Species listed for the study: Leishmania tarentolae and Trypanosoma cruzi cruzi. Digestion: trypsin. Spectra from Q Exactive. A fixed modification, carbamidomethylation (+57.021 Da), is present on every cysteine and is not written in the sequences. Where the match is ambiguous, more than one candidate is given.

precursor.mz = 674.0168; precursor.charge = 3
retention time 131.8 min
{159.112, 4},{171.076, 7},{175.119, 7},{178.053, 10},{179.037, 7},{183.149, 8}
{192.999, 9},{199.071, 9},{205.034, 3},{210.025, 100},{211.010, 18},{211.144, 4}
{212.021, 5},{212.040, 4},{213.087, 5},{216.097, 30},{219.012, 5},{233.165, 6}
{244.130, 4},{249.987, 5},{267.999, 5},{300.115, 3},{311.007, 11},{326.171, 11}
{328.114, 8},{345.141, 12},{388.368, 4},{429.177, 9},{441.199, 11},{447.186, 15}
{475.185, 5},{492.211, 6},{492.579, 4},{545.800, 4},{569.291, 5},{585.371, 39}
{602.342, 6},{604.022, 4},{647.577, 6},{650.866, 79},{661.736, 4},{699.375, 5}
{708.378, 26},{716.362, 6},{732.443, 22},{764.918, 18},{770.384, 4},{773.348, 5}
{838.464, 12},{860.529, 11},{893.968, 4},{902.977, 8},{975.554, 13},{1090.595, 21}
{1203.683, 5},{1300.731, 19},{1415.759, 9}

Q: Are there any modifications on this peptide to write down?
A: None.

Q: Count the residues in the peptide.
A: Number of residues: 17.

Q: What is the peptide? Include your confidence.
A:
- TNEFIDPIDDKFPLSIR (99%)

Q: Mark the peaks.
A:
* 175.119 = y(1)
* 183.149 = int. PI-CO
* 199.071 = b(2)-NH3
* 211.144 = int. PI
* 213.087 = int. DP
* 216.097 = b(2)
* 244.130 = int. DK
* 326.171 = int. IDP
* 328.114 = b(3)-NH3
* 345.141 = b(3)
* 441.199 = int. DPID
* 475.185 = b(4)-NH3
* 492.211 = b(4)
* 545.800 = y(9)++
* 569.291 = int. PIDDK
* 585.371 = y(5)
* 602.342 = y(10)++
* 650.866 = y(11)++
* 699.375 = y(12)-H2O++
* 708.378 = y(12)++
* 716.362 = int. PIDDKF
* 732.443 = y(6)
* 764.918 = y(13)++
* 838.464 = y(14)++
* 860.529 = y(7)
* 893.968 = y(15)-H2O++
* 902.977 = y(15)++
* 975.554 = y(8)
* 1090.595 = y(9)
* 1203.683 = y(10)
* 1300.731 = y(11)
* 1415.759 = y(12)

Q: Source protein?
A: LysM domain-containing protein (C4B63_188g53, A0A2V2UPC4, Trypanosoma cruzi), residues 40 to 56 (other genes whose proteins hold it: 2).

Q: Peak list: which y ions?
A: y1, y5, y6, y7, y8, y9, y10, y11, y12, y13, y14 and y15.